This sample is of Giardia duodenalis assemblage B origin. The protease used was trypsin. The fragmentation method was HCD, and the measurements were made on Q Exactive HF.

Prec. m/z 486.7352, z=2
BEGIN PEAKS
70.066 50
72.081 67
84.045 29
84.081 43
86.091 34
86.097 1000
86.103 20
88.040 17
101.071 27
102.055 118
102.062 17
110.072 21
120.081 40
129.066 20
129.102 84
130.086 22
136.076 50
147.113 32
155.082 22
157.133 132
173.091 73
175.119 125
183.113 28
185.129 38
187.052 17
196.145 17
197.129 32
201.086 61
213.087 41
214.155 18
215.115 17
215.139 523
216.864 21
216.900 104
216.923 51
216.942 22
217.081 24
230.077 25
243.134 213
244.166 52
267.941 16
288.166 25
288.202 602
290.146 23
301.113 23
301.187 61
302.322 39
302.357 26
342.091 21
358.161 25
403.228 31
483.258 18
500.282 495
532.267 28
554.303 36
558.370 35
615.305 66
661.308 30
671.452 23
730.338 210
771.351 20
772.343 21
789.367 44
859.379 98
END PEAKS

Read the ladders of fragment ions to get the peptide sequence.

The uncharged mass of the precursor at m/z 486.7352 (2+) is 971.456 Da.

y-ion series, C-terminus onward, starting at 19.018 (water plus a proton):
y1 175.119: +156.101 = R
y2 288.202: +113.083 = L/I
y3 403.228: +115.026 = D
y4 500.282: +97.054 = P
y5 615.305: +115.023 = D
y6 730.338: +115.033 = D
y7 859.379: +129.041 = E
From the last y ion to the intact peptide (MH+): 113.08 = L/I

The b-ion series, read from the N-terminus, with a start of 1.007 (one proton):
b2 243.134: +242.127 = a mass that would fit E + L/I, or K + N
b3 358.161: +115.027 = D

With a calculated mass of 971.456 Da, LEDDPDLR is the matched peptide. Note that the steps do not separate L from I.

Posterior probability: 99%
Assigned peaks:
* 86.097 = immonium L/I
* 288.202 = y2
* 215.139 = a2
* 500.282 = y4
* 243.134 = b2
* 730.338 = y6
* 175.119 = y1
* 102.055 = immonium E
* 859.379 = y7
* 615.305 = y5
* 70.066 = immonium P
* 213.087 = internal DP
* 403.228 = y3
* 84.045 = immonium E-H2O
* 358.161 = b3
* 483.258 = y4-NH3
* 88.040 = immonium D